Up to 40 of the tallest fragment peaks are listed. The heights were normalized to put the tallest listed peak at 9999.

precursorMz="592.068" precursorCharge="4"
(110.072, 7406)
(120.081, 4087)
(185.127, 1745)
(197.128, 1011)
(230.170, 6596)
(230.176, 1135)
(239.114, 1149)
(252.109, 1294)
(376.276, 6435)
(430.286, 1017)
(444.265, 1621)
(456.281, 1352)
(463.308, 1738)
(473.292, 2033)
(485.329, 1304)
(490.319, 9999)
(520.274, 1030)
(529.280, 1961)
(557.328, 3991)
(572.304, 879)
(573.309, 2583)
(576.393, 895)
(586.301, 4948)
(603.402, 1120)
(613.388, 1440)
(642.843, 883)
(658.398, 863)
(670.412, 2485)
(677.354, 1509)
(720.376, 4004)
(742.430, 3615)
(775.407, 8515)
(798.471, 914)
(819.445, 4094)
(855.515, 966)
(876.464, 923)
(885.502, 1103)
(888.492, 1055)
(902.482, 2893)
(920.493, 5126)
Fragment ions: y1 = 376.28, y2 = 490.32, y3 = 603.40, b2 = 444.27, b3 = 573.31, b4 = 720.38, b5 = 819.45, b6 = 920.49, b7^2 = 529.28, b8^2 = 586.30, b9^2 = 642.84, y2-NH3 = 473.29, b6-H2O = 902.48, b7-H2O^2 = 520.27, b10-H2O^2 = 677.35, internal TH = 239.11, internal HN = 252.11, H immonium = 110.07, F immonium = 120.08, intact tag = 230.17
Hits: {"(tmt)-VDEFVTHNLSFDEINK(tmt)": "almost certain, 99%"}
Mods: a TMT 6/10/11-plex tag on the N-terminus and a TMT 6/10/11-plex tag on K16; Elemental formula: C101[13C]8H167N23[15N]2O33; Calculated monoisotopic mass: 2364.2367 Da; Intensity explained: 66%; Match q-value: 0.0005; Species: Homo sapiens; Precursor neutral mass: 2364.243 Da

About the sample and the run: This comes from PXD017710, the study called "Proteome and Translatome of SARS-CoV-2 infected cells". The sample derives from Homo sapiens. Recorded for this sample: run type: fraction series; material: cells; fraction: 5. The protein sample was treated with trypsin for digestion. Recorded with HCD fragmentation (instrument: Q Exactive HF).